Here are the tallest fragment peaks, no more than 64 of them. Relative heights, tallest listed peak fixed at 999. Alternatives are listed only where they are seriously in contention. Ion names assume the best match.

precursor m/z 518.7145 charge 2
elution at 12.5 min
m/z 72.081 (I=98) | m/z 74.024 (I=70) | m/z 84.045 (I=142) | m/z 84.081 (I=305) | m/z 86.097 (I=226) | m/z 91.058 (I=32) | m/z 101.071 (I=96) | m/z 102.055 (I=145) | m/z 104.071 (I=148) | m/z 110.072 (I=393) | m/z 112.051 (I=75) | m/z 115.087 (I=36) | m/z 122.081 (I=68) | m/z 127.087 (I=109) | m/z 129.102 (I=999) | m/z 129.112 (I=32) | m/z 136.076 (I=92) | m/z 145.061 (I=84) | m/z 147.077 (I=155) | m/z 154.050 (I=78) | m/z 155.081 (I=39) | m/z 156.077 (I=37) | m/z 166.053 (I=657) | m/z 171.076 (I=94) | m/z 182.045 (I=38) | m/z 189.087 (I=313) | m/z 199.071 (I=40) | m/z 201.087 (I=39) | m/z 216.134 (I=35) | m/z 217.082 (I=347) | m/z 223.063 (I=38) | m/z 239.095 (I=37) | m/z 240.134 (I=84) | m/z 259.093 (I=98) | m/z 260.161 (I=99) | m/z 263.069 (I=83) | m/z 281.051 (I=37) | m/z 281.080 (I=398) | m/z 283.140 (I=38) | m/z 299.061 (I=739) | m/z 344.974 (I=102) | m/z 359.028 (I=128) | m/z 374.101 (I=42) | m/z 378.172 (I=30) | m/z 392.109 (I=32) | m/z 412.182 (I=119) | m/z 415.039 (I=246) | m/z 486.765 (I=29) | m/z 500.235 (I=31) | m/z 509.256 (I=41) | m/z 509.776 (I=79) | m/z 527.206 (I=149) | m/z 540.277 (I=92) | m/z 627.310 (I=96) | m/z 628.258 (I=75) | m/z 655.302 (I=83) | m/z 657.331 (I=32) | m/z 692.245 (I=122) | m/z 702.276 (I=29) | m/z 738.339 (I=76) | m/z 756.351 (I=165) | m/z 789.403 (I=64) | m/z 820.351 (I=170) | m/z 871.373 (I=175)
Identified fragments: 166.053 y1 +M(+15.99); 281.080 y2 +D; 820.351 y7; 217.082 b2 +SE; 627.310 b6; 756.351 b7 +E; 871.373 b8 +D; 263.069 y2-H2O; 392.109 y3-H2O; 628.258 y6-CH4SO; 199.071 b2-H2O; 738.339 b7-H2O; 189.087 a2; 283.140 int. PNA; 412.182 int. PNAE; 527.206 int. PNAED; 84.045 imm(E-H2O); 84.081 imm(K-NH3); 102.055 imm(E)
Likeliest peptide: SEKPNAEDM(+15.99) (prob. 0.99)
Modified residues: oxidation on M9 | Chemical formula: C40H65N11O19S | Calculated monoisotopic mass: 1035.4179 Da | Precursor mass error: -3.3 ppm | Explained intensity: 40% | Cleavages seen: 4 of 8 | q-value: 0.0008 | Measured neutral mass: 1035.414 Da | Order taken from the database: S1-E2, K3-A6

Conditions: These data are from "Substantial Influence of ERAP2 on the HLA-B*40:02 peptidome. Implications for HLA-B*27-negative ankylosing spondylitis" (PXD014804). organism=Homo sapiens. Enzyme: none (no digestion step). Spectra were recorded on Q Exactive using HCD fragmentation.